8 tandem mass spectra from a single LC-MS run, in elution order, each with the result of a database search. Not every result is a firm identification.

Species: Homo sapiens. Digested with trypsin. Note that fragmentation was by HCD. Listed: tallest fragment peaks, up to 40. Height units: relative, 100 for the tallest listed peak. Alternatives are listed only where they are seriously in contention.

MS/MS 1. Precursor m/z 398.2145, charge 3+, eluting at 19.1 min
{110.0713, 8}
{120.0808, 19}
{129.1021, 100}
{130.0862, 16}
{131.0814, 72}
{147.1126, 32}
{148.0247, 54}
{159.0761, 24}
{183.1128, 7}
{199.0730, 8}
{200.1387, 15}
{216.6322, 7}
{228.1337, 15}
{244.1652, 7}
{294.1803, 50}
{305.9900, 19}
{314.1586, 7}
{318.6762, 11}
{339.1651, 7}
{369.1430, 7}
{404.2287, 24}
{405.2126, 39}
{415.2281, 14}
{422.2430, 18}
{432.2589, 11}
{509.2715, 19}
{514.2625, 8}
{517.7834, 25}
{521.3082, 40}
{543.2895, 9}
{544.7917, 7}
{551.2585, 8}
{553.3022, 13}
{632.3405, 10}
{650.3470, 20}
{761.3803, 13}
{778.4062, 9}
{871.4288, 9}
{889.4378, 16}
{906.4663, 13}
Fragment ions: 147.1126 y1+; 294.1803 y2+; 422.2430 y3+; 521.3082 y4+; 650.3470 y5+; 778.4062 y6+; 906.4663 y7+; 517.7834 y8++; 553.3022 y9++; 159.0761 b2+; 415.2281 b4+; 543.2895 b5+; 129.1021 y1-H2O+; 130.0862 y1-NH3+; 404.2287 y3-H2O+; 405.2126 y3-NH3+; 632.3405 y5-H2O+; 761.3803 y6-NH3+; 889.4378 y7-NH3+; 509.2715 y8-NH3++; 544.7917 y9-NH3++; 131.0814 a2+; 200.1387 internal AK; 228.1337 internal VQ; 514.2625 internal KQQE; 120.0808 imm(F)
Sequence: SAKQQEVQFK
Est. probability: 99%
Could also be: -
Precursor mass error: -2.6 ppm
Residues the ladder does not order: none

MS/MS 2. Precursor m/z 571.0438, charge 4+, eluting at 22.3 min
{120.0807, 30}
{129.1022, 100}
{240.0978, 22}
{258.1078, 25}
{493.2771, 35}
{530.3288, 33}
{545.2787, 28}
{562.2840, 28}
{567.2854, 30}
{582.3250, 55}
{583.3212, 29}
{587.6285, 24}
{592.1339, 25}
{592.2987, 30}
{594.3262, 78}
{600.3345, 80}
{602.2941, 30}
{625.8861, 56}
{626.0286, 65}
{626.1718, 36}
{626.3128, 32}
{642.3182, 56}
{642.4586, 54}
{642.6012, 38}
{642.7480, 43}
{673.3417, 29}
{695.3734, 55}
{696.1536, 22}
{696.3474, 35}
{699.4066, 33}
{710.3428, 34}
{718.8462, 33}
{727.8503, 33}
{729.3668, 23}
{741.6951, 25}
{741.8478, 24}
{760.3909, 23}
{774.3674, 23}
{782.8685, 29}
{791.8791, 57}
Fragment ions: 493.2771 y4+; 594.3262 y5+; 695.3734 y6+; 791.8791 y13++; 600.3345 b5+; 699.4066 b6+; 729.3668 b12++; 129.1022 y1-H2O+; 530.3288 y5-CH4SO+; 718.8462 y12-NH3++; 782.8685 y13-H2O++; 582.3250 b5-H2O+
Sequence: KLEQTVEQMKQNETTAM[Oxidation]KK
Est. probability: 90%
Could also be: -
Precursor mass error: +0.3 ppm
Residues the ladder does not order: K1-T5, E7-N12, A16-K19

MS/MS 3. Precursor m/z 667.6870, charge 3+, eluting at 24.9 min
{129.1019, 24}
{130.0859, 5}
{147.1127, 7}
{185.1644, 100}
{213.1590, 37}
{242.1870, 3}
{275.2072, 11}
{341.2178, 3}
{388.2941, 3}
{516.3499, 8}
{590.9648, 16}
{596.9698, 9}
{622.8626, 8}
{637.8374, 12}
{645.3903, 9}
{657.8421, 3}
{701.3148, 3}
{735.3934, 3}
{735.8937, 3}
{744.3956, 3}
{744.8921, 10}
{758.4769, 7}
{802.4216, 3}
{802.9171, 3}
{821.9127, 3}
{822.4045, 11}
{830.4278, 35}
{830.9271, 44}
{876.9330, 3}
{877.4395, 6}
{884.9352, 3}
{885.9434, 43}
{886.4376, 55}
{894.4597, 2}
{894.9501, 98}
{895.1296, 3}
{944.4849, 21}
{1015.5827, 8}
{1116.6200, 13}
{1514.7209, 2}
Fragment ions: 147.1127 y1+; 275.2072 y2+; 388.2941 y3+; 516.3499 y4+; 645.3903 y5+; 758.4769 y6+; 1015.5827 y8+; 1116.6200 y9+; 622.8626 y10++; 744.8921 y12++; 830.9271 y14++; 894.9501 y15++; 596.9698 y15+++; 944.4849 y16++; 213.1590 b2+; 341.2178 b3+; 129.1019 y1-H2O+; 130.0859 y1-NH3+; 735.8937 y12-H2O++; 821.9127 y14-H2O++; 822.4045 y14-NH3++; 885.9434 y15-H2O++; 886.4376 y15-NH3++; 185.1644 a2+; 242.1870 internal LK
Sequence: LVQGDQ[Deamidated]DKTEQLEQLKK
Est. probability: 98%
Could also be: -
Precursor mass error: -1.7 ppm
Residues the ladder does not order: G4-D5, Q6-D7, E10-Q11

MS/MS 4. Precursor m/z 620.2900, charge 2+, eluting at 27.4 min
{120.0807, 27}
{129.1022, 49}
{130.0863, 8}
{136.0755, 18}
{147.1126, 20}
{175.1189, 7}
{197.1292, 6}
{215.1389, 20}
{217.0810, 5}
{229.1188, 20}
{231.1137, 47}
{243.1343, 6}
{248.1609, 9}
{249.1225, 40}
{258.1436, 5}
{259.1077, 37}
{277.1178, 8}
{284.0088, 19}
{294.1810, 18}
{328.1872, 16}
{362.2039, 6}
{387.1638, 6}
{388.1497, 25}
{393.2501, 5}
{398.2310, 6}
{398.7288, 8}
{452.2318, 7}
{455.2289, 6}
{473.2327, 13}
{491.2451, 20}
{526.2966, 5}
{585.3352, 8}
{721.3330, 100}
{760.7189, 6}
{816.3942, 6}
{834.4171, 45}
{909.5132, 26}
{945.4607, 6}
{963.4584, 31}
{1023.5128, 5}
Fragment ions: 147.1126 y1+; 248.1609 y2+; 362.2039 y3+; 491.2451 y4+; 721.3330 y6+; 834.4171 y7+; 963.4584 y8+; 277.1178 b2+; 129.1022 y1-H2O+; 130.0863 y1-NH3+; 473.2327 y4-H2O+; 945.4607 y8-H2O+; 259.1077 b2-H2O+; 388.1497 b3-H2O+; 249.1225 a2+; 197.1292 internal LT-H2O; 215.1389 internal LT; 243.1343 internal Q[Deamidated]L; 120.0807 imm(F)
Sequence: EFQ[Deamidated]LTEENTK
Est. probability: 99%
Could also be: -
Precursor mass error: -1.0 ppm
Residues the ladder does not order: E1-F2, T5-E6

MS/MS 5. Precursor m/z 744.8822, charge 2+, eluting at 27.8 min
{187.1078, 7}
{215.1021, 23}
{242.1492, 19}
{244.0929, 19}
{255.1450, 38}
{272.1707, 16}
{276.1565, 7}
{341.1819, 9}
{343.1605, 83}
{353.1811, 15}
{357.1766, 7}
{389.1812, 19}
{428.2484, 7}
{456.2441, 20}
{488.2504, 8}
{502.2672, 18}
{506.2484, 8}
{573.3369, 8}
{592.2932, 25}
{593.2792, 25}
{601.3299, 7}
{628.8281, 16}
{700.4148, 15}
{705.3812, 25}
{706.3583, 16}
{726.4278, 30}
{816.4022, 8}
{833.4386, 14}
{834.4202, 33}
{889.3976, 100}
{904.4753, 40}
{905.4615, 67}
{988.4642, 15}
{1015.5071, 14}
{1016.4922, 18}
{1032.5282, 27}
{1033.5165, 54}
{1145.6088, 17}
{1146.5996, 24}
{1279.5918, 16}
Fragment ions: 276.1565 y2+; 506.2484 y4+; 593.2792 y5+; 706.3583 y6+; 834.4202 y7+; 905.4615 y8+; 1033.5165 y9+; 1146.5996 y10+; 215.1021 b2+; 343.1605 b3+; 456.2441 b4+; 816.4022 y7-H2O+; 1015.5071 y9-H2O+; 1016.4922 y9-NH3+; 628.8281 y11-H2O++; 187.1078 a2+; 428.2484 a4+; 242.1492 internal QL; 244.0929 internal DQ; 357.1766 internal DQL
Sequence: VDQLQAQLSTQ[Deamidated]EK
Est. probability: 80%
Could also be: VDQLQAQ[Deamidated]LSTQEK, probability 15%
The fragments leave the site open.

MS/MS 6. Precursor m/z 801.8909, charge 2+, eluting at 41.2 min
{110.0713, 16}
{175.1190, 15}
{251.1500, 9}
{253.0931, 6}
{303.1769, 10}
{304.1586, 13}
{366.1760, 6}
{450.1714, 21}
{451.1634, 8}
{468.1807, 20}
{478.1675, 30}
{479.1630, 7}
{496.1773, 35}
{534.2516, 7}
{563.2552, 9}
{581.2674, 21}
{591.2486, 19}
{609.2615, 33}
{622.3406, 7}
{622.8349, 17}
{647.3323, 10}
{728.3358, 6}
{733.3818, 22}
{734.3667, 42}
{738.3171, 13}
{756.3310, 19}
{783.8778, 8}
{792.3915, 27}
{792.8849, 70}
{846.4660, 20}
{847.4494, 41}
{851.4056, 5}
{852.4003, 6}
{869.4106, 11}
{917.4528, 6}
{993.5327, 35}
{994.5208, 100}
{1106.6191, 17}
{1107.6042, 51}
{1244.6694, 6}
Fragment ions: 175.1190 y1+; 304.1586 y2+; 534.2516 y4+; 647.3323 y5+; 734.3667 y6+; 847.4494 y7+; 994.5208 y8+; 1107.6042 y9+; 1244.6694 y10+; 622.8349 y10++; 496.1773 b4+; 609.2615 b5+; 756.3310 b6+; 869.4106 b7+; 478.1675 b4-H2O+; 591.2486 b5-H2O+; 738.3171 b6-H2O+; 851.4056 b7-H2O+; 468.1807 a4+; 581.2674 a5+; 728.3358 a6+; 792.8849 precursor-H2O++; 251.1500 internal HL; 253.0931 internal DH; 366.1760 internal DHL; 110.0713 imm(H)
Sequence: ENDHLFLSLTEQ[Deamidated]R
Est. probability: 99%
Could also be: -
Precursor mass error: -0.8 ppm
Residues the ladder does not order: E1-D3, T10-E11

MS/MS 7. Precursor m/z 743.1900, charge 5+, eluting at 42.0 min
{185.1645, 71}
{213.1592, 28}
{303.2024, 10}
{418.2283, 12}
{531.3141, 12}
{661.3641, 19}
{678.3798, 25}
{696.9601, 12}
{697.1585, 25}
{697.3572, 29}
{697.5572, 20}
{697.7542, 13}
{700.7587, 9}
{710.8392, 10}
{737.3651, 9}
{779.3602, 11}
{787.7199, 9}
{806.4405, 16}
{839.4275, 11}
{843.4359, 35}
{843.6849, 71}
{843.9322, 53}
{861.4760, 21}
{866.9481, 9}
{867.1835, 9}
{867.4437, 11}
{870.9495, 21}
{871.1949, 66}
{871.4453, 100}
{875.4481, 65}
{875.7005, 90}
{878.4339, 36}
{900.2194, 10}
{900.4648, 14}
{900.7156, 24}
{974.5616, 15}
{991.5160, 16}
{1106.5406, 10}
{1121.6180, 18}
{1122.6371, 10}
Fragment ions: 661.3641 y5+; 861.4760 y7+; 974.5616 y8+; 1121.6180 y9+; 213.1592 b2+; 991.5160 b17++; 185.1645 a2+
Sequence: LVQGDQDKTEQLEQLKKENDHLFLSLTEQRK via the M+1 peak
Est. probability: 25%
Could also be: LVQGDQDKTEQLEQLKKEN[Deamidated]DHLFLSLTEQRK, probability 10%; LVQGDQ[Deamidated]DKTEQLEQLKKENDHLFLSLTEQRK, probability 5%; LVQGDQDKTEQ[Deamidated]LEQLKKENDHLFLSLTEQRK, probability 5%; something unlisted, probability 55%

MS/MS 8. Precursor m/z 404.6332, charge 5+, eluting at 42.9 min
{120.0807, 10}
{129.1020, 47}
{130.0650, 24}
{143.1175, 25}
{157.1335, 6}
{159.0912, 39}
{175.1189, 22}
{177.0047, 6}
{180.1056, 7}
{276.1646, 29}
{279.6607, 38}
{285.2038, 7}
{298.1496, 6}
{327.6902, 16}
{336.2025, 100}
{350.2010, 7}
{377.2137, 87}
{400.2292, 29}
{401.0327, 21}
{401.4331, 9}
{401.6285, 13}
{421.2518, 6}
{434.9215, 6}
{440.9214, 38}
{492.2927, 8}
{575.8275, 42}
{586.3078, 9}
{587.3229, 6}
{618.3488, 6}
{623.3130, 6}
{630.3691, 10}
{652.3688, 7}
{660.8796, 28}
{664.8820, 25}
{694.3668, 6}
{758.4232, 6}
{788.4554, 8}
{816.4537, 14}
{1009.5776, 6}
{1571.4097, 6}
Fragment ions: 175.1189 y1+; 276.1646 y2+; 377.2137 y3+; 575.8275 y9++; 660.8796 y11++; 440.9214 y11+++; 285.2038 b2+; 400.2292 b3+; 586.3078 b4+; 350.2010 b5++; 664.8820 b11++; 180.1056 y3-H2O++; 652.3688 y11-NH3++; 401.0327 precursor-H2O^5; 120.0807 imm(F); 159.0912 imm(W)
Sequence: RKDWIGIFRVGWKTTR
Est. probability: 99%
Could also be: -
Precursor mass error: -1.5 ppm
Residues the ladder does not order: R1-K2, G6-I7, F8-G11, W12-K13